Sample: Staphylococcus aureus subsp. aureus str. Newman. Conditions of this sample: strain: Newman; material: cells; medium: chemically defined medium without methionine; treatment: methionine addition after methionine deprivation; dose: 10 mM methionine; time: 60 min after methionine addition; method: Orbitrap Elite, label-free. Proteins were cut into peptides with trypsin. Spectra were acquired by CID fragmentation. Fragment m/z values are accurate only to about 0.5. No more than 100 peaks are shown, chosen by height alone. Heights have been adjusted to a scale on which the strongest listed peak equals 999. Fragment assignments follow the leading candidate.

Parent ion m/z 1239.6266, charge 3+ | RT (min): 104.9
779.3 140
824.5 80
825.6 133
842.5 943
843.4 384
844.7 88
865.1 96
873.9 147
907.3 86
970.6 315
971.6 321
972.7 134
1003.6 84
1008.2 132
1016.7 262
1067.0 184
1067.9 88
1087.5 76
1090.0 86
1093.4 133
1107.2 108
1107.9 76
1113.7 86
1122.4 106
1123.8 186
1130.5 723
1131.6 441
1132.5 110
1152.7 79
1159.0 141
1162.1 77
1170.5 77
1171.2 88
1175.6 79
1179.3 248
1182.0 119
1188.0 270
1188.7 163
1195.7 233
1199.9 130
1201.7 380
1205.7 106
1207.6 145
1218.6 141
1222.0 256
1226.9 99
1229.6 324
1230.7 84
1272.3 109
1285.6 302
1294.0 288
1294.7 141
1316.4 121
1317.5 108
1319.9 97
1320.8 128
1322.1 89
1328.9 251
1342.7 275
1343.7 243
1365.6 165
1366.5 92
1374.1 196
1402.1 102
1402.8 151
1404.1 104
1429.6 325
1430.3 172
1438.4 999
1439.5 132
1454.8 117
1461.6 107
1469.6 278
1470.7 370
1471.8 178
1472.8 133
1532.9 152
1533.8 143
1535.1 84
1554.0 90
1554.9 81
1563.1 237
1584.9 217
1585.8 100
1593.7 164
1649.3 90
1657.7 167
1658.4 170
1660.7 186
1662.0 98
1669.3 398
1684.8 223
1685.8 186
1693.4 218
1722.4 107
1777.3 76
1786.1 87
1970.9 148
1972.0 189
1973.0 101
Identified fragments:
842.5: y8
970.6: y10 +GA
1130.5: y11 +C(+57.02)
1229.6: y12 +V
1342.7: y13 +I
1471.8: y14 +Q(+0.98)
1584.9: y15 +L
1199.9: y23²⁺
1563.1: y30²⁺
1669.3: y32²⁺ +PD
1201.7: y34³⁺ +KH
779.3: b7
1532.9: b14
1016.7: b19²⁺
1067.0: b20²⁺ +T
1123.8: b21²⁺ +L
1402.8: b26²⁺
1438.4: b27²⁺ +A
1693.4: b32²⁺
1786.1: b34²⁺ +GQ
1152.7: y33-H2O³⁺
1179.3: b22-H2O²⁺
843.4: y8 13C
1131.6: y11 13C
1230.7: y12 13C
1343.7: y13 13C
1472.8: y14 13C
1533.8: b14 13C
1585.8: y15 13C
ID: DKHPDADKLSVLNVNVGNDTLQ(+0.98)IVC(+57.02)GAPNVEAGQK, 55%; or DKHPDADKLSVLN(+0.98)VNVGNDTLQIVC(+57.02)GAPNVEAGQK, 20%; or DKHPDADKLSVLNVN(+0.98)VGNDTLQIVC(+57.02)GAPNVEAGQK, 10%
The peaks do not settle the modification site.
Source protein: Uncharacterized protein (NWMN_1635, A0A0H3KDC8); Species: Staphylococcus aureus